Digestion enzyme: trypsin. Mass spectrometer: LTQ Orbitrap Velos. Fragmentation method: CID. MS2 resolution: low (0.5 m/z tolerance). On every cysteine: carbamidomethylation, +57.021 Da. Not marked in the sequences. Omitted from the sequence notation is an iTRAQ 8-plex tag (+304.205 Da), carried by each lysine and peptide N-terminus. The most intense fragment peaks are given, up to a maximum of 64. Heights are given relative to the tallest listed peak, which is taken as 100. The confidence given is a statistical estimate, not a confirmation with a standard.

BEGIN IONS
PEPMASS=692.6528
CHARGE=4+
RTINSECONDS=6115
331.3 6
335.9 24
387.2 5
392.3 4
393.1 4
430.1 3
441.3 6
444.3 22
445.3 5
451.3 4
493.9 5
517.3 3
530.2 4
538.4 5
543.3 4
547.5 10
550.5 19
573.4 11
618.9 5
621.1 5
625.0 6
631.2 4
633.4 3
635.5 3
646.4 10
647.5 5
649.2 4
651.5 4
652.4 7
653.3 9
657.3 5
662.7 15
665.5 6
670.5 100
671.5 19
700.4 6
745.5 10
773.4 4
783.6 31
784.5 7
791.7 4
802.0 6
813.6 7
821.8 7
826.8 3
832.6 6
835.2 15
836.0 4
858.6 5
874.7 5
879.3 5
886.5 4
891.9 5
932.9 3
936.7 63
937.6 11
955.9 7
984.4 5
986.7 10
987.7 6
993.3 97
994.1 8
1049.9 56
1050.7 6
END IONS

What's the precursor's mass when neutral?
Take the m/z, subtract 1.00728, multiply what remains by 4, and you get 2766.582 Da.

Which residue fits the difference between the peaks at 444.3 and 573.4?
Taking the difference yields 129.1, in agreement with glutamate (E), residue mass 129.0.

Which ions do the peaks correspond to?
{"y(3) +GVR": 331.3, "y(4) +L": 444.3, "y(5) +E": 573.4, "y(6) +P": 670.5, "y(6)++": 335.9, "y(7) +L": 783.6, "y(14)++": 791.7, "y(15)++ +S": 835.2, "b(3) +VLE": 646.4, "b(4) +V": 745.5, "b(5) +L": 858.6, "b(6) +Q": 986.7, "b(7)++ +L": 550.5, "b(14)++": 936.7, "b(15)++ +I": 993.3, "b(16)++ +L": 1049.9, "y(6)-H2O": 652.4, "y(4) isotope": 445.3, "b(3) isotope": 647.5, "y(6) isotope": 671.5, "y(7) isotope": 784.5, "b(6) isotope": 987.7}

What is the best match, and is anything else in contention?
VLEVLQLSDALRDDILPELGVR
Confidence: confident

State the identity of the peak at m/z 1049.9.
The signal at m/z 1049.9 corresponds to b(16)++, namely the first 16 residues (VLEVLQLSDALRDDIL), charge 2+.